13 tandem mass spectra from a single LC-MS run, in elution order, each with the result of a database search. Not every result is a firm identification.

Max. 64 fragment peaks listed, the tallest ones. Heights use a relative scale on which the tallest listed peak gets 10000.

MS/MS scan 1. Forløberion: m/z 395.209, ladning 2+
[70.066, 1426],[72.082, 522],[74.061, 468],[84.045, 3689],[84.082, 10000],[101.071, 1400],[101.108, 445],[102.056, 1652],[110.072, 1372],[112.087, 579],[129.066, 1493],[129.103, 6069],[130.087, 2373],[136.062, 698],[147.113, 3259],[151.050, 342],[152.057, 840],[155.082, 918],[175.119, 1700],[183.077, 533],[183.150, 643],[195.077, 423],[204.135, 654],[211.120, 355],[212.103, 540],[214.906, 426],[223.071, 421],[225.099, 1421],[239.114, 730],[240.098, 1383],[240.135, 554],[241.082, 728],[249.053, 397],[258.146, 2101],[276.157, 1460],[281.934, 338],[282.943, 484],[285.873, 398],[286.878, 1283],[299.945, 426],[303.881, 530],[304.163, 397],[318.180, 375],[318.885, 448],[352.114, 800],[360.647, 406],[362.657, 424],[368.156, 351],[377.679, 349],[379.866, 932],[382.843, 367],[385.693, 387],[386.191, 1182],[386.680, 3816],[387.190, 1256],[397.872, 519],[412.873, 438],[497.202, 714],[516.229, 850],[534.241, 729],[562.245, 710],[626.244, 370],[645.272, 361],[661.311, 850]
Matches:
1. KVDENGK - likely
Annotated peaks: 72.082 -> immonium V, 84.045 -> immonium E-H2O, 84.082 -> immonium K-NH3, 101.108 -> a1, 102.056 -> immonium E, 129.103 -> y1-H2O, 130.087 -> y1-NH3, 147.113 -> y1, 204.135 -> y2, 318.180 -> y3, 562.245 -> y5, 661.311 -> y6

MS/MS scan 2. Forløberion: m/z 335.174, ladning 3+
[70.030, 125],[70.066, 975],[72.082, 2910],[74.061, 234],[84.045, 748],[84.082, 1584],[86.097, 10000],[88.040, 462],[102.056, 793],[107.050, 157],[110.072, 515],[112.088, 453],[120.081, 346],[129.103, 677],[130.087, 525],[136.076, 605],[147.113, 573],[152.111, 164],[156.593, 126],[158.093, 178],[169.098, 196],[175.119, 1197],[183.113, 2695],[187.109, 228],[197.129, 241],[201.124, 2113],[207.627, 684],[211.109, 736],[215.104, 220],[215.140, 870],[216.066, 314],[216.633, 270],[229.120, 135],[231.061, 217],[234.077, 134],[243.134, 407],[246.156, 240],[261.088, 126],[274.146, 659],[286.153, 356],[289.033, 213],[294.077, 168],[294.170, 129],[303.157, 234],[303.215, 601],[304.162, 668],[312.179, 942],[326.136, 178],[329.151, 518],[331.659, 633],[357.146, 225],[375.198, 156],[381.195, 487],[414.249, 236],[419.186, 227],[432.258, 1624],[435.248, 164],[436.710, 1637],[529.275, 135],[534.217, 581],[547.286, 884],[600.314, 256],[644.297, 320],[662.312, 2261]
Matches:
1. IEVDDERK - near certain
Cleavages seen: 6 of 7
Annotated peaks: 72.082 -> immonium V, 74.061 -> y1++, 84.045 -> immonium E-H2O, 84.082 -> immonium K-NH3, 86.097 -> immonium L/I, 88.040 -> immonium D, 102.056 -> immonium E, 112.088 -> immonium R-NH3, 129.103 -> y1-H2O, 130.087 -> y1-NH3, 147.113 -> y1, 152.111 -> y2++, 187.109 -> int(VD-CO), 201.124 -> int(EV-CO), 207.627 -> y3-H2O++, 211.109 -> int(EV-H2O), 215.104 -> int(VD), 215.140 -> a2, 216.633 -> y3++, 229.120 -> int(EV), 231.061 -> int(DD), 243.134 -> b2, 274.146 -> y4++, 286.153 -> int(ER), 303.215 -> y2, 331.659 -> y5++, 381.195 -> y6++, 414.249 -> y3-H2O, 432.258 -> y3, 436.710 -> y7-H2O++, 529.275 -> y4-H2O, 547.286 -> y4, 644.297 -> y5-H2O, 662.312 -> y5

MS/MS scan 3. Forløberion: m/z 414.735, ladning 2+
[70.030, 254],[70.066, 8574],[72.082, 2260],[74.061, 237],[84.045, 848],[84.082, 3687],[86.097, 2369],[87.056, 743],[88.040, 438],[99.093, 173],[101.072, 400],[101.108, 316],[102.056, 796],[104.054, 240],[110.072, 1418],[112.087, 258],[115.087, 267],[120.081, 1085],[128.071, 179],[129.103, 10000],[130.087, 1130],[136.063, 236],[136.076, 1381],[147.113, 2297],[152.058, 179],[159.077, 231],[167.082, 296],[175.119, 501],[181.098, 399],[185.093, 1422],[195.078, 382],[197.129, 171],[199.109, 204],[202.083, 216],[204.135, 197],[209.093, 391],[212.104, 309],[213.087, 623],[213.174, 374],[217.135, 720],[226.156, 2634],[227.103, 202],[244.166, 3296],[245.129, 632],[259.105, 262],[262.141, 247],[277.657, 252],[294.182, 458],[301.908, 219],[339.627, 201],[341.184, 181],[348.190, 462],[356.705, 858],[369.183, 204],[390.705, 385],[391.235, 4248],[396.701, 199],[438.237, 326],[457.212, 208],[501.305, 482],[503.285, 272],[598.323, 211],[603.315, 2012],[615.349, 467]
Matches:
1. PKPDPFK - likely
Annotated peaks: 70.066 -> immonium P, 84.082 -> immonium K-NH3, 88.040 -> immonium D, 101.108 -> immonium K, 120.081 -> immonium F, 129.103 -> y1-H2O, 130.087 -> y1-NH3, 147.113 -> y1, 226.156 -> b2, 294.182 -> y2, 341.184 -> int(KPD), 391.235 -> y3, 438.237 -> b4, 457.212 -> int(PDPF), 603.315 -> y5

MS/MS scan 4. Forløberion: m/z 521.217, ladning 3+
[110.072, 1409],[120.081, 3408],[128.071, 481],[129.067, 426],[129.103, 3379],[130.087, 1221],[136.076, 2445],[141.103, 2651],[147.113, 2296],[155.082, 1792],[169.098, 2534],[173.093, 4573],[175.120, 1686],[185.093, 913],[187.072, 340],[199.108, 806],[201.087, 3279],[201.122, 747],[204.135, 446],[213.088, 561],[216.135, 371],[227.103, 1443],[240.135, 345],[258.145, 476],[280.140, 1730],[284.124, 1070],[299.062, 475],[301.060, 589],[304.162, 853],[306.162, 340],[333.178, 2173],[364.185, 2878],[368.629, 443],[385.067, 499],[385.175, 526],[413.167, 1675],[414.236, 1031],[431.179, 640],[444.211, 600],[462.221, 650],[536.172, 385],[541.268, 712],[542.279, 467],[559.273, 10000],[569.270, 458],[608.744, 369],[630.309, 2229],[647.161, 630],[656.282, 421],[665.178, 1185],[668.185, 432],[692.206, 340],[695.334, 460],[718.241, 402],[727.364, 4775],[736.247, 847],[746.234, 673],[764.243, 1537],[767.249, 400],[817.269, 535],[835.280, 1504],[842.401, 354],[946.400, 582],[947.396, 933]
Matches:
1. AEAGPEGVAPAPEGEK plus an iron(III) ion in place of three protons (+52.911 Da), site not determined - very likely
Annotated peaks: 129.067 -> int(AG), 129.103 -> y1-H2O, 130.087 -> y1-NH3, 141.103 -> int(AP-CO), 147.113 -> y1, 155.082 -> int(GP), 169.098 -> int(AP), 187.072 -> int(EG), 199.108 -> int(PE-CO), 227.103 -> int(PE), 240.135 -> int(APA), 258.145 -> y2-H2O, 280.140 -> y5++, 284.124 -> int(GPE), 333.178 -> y3, 364.185 -> y7++, 413.167 -> int(PEGE), 444.211 -> y4-H2O, 462.221 -> y4, 541.268 -> y5-H2O, 559.273 -> y5, 630.309 -> y6, 647.161 -> b7-H2O, 665.178 -> b7, 727.364 -> y7, 736.247 -> a8, 746.234 -> b8-H2O, 764.243 -> b8, 817.269 -> b9-H2O, 835.280 -> b9

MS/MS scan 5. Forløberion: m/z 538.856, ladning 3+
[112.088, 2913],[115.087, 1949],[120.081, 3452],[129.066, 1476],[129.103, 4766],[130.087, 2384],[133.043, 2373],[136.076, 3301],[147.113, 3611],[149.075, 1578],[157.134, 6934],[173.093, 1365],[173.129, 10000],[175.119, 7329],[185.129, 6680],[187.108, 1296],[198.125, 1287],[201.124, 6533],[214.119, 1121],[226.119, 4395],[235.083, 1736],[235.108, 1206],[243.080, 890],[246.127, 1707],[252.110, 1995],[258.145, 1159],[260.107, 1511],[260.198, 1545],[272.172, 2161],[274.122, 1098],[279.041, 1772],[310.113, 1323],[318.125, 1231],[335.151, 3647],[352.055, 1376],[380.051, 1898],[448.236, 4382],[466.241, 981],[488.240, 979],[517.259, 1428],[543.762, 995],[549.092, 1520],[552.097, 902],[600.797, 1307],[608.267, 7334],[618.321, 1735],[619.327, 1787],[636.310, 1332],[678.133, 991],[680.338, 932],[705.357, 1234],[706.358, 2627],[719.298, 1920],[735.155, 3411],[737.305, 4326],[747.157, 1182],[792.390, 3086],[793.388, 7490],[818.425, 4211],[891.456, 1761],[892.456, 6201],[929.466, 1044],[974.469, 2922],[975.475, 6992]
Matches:
1. NHDEESLEC[+57.0215]LC[+57.0215]R, carrying an iron(III) ion in place of three protons (+52.911 Da) at an undetermined site - very likely
Annotated peaks: 112.088 -> immonium R-NH3, 133.043 -> immonium C(cam), 175.119 -> y1, 235.083 -> b2-NH3, 252.110 -> b2, 318.125 -> y2-NH3, 335.151 -> y2, 448.236 -> y3, 549.092 -> b4, 608.267 -> y4, 678.133 -> b5, 719.298 -> y5-H2O, 737.305 -> y5, 747.157 -> b6-H2O

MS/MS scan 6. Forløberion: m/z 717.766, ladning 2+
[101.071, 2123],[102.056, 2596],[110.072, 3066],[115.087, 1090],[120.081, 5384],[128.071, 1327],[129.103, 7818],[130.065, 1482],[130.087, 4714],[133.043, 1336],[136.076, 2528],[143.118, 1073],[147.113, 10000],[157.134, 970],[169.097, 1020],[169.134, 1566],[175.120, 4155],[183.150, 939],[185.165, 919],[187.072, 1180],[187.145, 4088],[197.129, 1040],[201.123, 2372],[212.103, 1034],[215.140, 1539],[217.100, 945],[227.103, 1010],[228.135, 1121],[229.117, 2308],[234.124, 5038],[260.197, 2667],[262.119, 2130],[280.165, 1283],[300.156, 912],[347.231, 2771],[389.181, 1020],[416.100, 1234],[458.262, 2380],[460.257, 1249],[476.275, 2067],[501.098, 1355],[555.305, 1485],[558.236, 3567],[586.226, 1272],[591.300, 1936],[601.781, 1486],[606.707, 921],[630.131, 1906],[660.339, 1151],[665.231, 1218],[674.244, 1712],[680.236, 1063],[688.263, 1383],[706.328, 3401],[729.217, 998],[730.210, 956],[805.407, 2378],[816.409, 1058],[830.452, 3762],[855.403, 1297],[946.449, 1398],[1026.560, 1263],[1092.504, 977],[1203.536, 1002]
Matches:
1. NFGEEVDDESLK with an iron(III) ion in place of three protons (+52.911 Da) (unlocalised) - very likely
Annotated peaks: 102.056 -> immonium E, 120.081 -> immonium F, 129.103 -> y1-H2O, 130.087 -> y1-NH3, 147.113 -> y1, 234.124 -> a2, 260.197 -> y2, 262.119 -> b2, 347.231 -> y3, 458.262 -> y4-H2O, 476.275 -> y4, 501.098 -> b4, 591.300 -> y5, 630.131 -> b5, 706.328 -> y6, 729.217 -> b6, 805.407 -> y7

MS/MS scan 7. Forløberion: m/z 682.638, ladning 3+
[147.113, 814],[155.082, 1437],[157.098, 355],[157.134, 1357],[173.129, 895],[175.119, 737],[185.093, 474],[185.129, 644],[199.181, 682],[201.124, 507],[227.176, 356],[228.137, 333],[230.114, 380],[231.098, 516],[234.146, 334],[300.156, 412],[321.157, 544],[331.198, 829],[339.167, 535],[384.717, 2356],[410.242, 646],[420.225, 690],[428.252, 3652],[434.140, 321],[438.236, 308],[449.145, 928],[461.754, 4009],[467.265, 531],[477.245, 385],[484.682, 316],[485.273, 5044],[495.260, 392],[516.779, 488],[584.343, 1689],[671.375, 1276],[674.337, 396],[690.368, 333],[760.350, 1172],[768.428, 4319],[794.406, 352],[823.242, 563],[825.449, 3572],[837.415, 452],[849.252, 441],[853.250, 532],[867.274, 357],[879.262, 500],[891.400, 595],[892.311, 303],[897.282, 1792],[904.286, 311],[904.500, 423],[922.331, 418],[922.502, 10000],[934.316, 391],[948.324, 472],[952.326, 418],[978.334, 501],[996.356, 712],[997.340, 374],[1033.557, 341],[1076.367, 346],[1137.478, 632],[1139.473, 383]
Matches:
1. ALSGTSPDDVQPGPSVGPPSK and an iron(III) ion in place of three protons (+52.911 Da), position not fixed by the fragments - very likely
Annotated peaks: 147.113 -> y1, 155.082 -> int(PG), 157.098 -> y3-H2O++, 157.134 -> a2, 173.129 -> int(LS-CO), 185.093 -> int(SP), 185.129 -> b2, 201.124 -> int(LS), 228.137 -> int(VQ), 234.146 -> y2, 331.198 -> y3, 339.167 -> int(PGPS), 384.717 -> y8++, 410.242 -> y4-H2O, 428.252 -> y4, 438.236 -> int(PGPSV), 461.754 -> y10++, 467.265 -> y5-H2O, 485.273 -> y5, 495.260 -> int(PGPSVG), 516.779 -> y11-H2O++, 584.343 -> y6, 671.375 -> y7, 768.428 -> y8, 825.449 -> y9, 897.282 -> b9, 904.500 -> y10-H2O, 922.502 -> y10, 978.334 -> b10-H2O, 996.356 -> b10

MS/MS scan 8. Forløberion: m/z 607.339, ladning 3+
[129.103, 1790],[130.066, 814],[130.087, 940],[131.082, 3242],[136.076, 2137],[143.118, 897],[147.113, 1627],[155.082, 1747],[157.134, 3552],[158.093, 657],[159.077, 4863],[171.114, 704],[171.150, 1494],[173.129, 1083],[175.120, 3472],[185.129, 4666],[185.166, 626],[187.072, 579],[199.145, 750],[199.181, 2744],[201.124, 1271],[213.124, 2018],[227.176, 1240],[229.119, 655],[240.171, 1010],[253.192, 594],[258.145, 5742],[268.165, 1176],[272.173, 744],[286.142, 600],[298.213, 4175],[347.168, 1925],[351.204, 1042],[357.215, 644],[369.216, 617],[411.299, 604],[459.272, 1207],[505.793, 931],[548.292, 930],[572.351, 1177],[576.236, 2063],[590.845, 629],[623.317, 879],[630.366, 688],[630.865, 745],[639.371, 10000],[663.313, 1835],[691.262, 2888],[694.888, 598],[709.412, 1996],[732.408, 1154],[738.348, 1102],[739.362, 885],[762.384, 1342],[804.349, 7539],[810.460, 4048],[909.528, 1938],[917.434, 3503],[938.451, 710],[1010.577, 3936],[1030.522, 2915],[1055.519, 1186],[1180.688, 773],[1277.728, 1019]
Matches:
1. SAVVGEPGITVTHLAVNR - near certain
Cleavages seen: 12 of 17
Annotated peaks: 131.082 -> a2, 143.118 -> int(AV-CO), 155.082 -> int(PG), 157.134 -> int(LA-CO), 158.093 -> y1-NH3, 159.077 -> b2, 171.114 -> int(AV), 171.150 -> int(VV-CO), 173.129 -> int(TV-CO), 175.120 -> y1, 185.129 -> int(LA), 187.072 -> int(GE), 199.145 -> int(VV), 201.124 -> int(TV), 258.145 -> b3, 268.165 -> int(PGI), 286.142 -> int(VGE), 357.215 -> b4, 369.216 -> int(PGIT), 459.272 -> y4, 505.793 -> y9++, 572.351 -> y5, 590.845 -> y11++, 630.366 -> y12-H2O++, 630.865 -> y12-H2O++ iso1, 639.371 -> y12++, 694.888 -> y13-H2O++, 709.412 -> y6, 732.408 -> y14++, 810.460 -> y7, 909.528 -> y8, 1010.577 -> y9, 1180.688 -> y11, 1277.728 -> y12

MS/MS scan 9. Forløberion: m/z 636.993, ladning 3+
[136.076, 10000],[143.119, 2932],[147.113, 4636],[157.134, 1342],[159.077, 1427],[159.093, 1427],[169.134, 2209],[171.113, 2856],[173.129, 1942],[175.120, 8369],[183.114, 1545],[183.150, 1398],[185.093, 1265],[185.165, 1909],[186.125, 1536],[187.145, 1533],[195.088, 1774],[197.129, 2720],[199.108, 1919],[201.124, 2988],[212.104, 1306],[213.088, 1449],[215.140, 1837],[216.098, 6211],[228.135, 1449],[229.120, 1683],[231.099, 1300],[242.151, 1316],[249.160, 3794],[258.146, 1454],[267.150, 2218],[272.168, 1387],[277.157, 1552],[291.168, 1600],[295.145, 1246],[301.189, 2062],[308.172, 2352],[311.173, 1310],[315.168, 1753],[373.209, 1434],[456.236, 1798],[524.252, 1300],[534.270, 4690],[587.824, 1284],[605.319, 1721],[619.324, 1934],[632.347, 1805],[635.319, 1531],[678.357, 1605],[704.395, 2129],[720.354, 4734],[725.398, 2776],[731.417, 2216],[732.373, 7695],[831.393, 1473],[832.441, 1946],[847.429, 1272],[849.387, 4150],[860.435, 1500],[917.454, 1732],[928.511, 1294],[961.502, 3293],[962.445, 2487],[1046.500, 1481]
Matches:
1. TNVLGHLQQ[+0.9840]GGAPTPFDR - very likely
2. TNVLGHLQQGGAPTPFDR selected as M+1 - long shot
3. TNVLGHLQ[+0.9840]QGGAPTPFDR - long shot
Cleavages seen: 9 of 17
Annotated peaks for the first candidate: 175.120 -> y1, 216.098 -> b2, 308.172 -> int(LGH), 315.168 -> b3, 534.270 -> y4, 635.319 -> y5, 732.373 -> y6, 860.435 -> y8, 917.454 -> y9, 1046.500 -> y10

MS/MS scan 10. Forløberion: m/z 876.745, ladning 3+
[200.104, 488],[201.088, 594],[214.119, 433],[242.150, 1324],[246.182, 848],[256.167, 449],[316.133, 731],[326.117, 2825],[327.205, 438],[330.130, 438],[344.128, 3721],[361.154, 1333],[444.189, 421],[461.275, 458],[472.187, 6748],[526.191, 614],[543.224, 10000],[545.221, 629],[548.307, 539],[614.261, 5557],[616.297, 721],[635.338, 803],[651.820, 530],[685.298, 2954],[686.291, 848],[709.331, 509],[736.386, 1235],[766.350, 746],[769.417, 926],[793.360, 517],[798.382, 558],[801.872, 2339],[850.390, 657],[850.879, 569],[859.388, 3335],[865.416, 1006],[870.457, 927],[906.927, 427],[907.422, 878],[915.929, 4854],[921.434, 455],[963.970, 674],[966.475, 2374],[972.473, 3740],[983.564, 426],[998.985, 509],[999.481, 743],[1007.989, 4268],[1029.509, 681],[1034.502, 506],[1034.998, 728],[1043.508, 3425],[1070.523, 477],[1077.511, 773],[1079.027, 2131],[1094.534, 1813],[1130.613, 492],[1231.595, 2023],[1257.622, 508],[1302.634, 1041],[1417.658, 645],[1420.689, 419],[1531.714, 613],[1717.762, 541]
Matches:
1. C[+57.0215]SLQ[-17.0265]AAAILDANDAHQTETSSSQVK - long shot
Annotated peaks: 214.119 -> int(AAA), 246.182 -> y2, 256.167 -> int(AAI), 327.205 -> int(AAAI), 361.154 -> b3, 444.189 -> a4, 461.275 -> y4, 472.187 -> b4, 543.224 -> b5, 548.307 -> y5, 614.261 -> b6, 616.297 -> y11++, 635.338 -> y6, 651.820 -> y12++, 685.298 -> b7, 709.331 -> y13++, 736.386 -> y7, 766.350 -> y14++, 793.360 -> y15-NH3++, 798.382 -> b8, 801.872 -> y15++, 850.879 -> y16-NH3++, 859.388 -> y16++, 906.927 -> y17-H2O++, 907.422 -> y17-NH3++, 915.929 -> y17++, 966.475 -> y9, 972.473 -> y18++, 998.985 -> y19-H2O++, 999.481 -> y19-NH3++, 1007.989 -> y19++, 1034.502 -> y20-H2O++, 1034.998 -> y20-NH3++, 1043.508 -> y20++, 1070.523 -> y21-NH3++, 1077.511 -> y10-NH3, 1079.027 -> y21++, 1094.534 -> y10, 1231.595 -> y11, 1302.634 -> y12, 1417.658 -> y13, 1531.714 -> y14, 1717.762 -> y16

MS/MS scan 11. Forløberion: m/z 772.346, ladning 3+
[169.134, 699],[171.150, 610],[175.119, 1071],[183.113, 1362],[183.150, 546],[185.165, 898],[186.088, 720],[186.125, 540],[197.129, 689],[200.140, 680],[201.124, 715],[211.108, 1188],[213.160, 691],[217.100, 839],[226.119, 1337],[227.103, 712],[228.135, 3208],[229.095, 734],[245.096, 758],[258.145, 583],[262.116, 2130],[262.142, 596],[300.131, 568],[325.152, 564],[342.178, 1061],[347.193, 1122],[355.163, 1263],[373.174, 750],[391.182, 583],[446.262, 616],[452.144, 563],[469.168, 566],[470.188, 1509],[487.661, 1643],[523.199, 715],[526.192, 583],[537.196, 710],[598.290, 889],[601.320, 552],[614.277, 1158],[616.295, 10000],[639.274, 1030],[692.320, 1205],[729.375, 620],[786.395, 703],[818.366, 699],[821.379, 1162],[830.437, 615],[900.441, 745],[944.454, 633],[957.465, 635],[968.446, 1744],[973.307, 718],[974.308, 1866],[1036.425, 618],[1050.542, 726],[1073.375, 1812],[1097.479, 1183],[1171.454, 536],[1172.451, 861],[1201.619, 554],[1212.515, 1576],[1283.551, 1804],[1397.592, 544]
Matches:
1. INNAC[+57.0215]FEAVVVTNTIPQEDK plus an iron(III) ion in place of three protons (+52.911 Da), site not determined - very likely
Annotated peaks: 200.140 -> a2, 211.108 -> b2-NH3, 228.135 -> b2, 262.142 -> y2, 300.131 -> int(NNA), 325.152 -> b3-NH3, 342.178 -> b3, 355.163 -> int(PQE), 373.174 -> y3-H2O, 391.182 -> y3, 470.188 -> int(PQED), 598.290 -> y5-H2O, 616.295 -> y5, 729.375 -> y6, 830.437 -> y7, 944.454 -> y8, 973.307 -> b8, 1171.454 -> b10

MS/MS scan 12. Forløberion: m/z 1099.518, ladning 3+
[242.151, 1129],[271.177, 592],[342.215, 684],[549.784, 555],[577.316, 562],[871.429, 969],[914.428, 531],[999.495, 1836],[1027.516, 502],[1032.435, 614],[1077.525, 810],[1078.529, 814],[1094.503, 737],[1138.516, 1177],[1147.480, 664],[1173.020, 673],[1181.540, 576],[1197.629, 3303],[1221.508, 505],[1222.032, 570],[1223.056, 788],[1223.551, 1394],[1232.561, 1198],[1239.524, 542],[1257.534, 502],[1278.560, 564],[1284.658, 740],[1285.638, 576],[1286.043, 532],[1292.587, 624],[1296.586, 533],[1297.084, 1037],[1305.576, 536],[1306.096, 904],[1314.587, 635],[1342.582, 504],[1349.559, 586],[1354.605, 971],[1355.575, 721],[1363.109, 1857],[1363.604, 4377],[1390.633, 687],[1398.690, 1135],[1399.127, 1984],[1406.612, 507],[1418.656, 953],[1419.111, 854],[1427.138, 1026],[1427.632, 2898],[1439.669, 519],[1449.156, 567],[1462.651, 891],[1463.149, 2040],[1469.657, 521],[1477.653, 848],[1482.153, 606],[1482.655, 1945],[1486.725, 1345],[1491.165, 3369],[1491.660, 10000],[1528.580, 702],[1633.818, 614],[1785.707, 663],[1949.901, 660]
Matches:
1. GILGYTEHQVVSSDFNSDTHSSTFDAGAGIAL - very likely
Cleavages seen: 15 of 31
Annotated peaks: 242.151 -> int(AGI), 549.784 -> b10++, 871.429 -> b8, 999.495 -> b9, 1094.503 -> b20++, 1173.020 -> b22-NH3++, 1181.540 -> b22++, 1197.629 -> b11, 1223.056 -> b23-H2O++, 1223.551 -> b23-NH3++, 1284.658 -> b12, 1296.586 -> b24-H2O++, 1297.084 -> b24-NH3++, 1305.576 -> b24++, 1354.605 -> b25-NH3++, 1363.109 -> b25++, 1363.604 -> b25++ iso1, 1427.138 -> b27++, 1427.632 -> b27++ iso1, 1462.651 -> b28++, 1463.149 -> b28++ iso1, 1469.657 -> y28-H2O++, 1482.153 -> b29-H2O++, 1482.655 -> b29-NH3++, 1486.725 -> b14, 1491.165 -> b29++, 1491.660 -> b29++ iso1, 1633.818 -> b15, 1949.901 -> b18

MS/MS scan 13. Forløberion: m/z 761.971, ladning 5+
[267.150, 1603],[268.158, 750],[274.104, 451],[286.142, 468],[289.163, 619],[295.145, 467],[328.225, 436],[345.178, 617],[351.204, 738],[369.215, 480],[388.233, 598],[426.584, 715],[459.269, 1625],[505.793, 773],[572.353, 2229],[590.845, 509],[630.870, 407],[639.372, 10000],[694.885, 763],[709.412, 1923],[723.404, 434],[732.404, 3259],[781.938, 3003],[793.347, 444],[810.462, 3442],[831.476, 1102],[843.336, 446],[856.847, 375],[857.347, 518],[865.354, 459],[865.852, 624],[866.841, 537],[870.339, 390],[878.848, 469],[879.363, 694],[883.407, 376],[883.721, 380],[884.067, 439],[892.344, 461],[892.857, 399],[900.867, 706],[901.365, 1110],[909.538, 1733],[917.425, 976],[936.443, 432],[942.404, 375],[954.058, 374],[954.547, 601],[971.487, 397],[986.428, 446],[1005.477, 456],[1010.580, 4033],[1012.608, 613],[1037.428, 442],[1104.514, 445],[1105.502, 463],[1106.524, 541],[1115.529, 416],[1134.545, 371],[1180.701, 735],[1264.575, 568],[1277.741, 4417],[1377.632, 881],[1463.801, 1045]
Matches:
1. ILTVEDHYYEGGIGEAVSSAVVGEPGITVTHLAVNR with an iron(III) ion in place of three protons (+52.911 Da); the site is not settled - very likely
Annotated peaks: 286.142 -> int(VGE), 289.163 -> y2, 328.225 -> b3, 345.178 -> int(AVSS), 369.215 -> int(PGIT), 388.233 -> y3, 426.584 -> y12+++, 459.269 -> y4, 505.793 -> y9++, 572.353 -> y5, 590.845 -> y11++, 639.372 -> y12++, 694.885 -> y13-H2O++, 709.412 -> y6, 723.404 -> y14-H2O++, 732.404 -> y14++, 781.938 -> y15++, 810.462 -> y7, 831.476 -> y16++, 865.354 -> b15++, 865.852 -> b15++ iso1, 900.867 -> b16++, 901.365 -> b16++ iso1, 909.538 -> y8, 971.487 -> b8, 1010.580 -> y9, 1037.428 -> b19++, 1134.545 -> b9, 1277.741 -> y12, 1377.632 -> b12, 1463.801 -> y14

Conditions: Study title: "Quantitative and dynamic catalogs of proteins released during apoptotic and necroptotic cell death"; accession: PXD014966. This one is from Homo sapiens. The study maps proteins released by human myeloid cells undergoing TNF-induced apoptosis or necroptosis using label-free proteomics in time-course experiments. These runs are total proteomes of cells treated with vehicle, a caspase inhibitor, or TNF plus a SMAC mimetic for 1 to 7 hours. The peptides come from proteins digested with trypsin. Tandem mass spectra were obtained by HCD.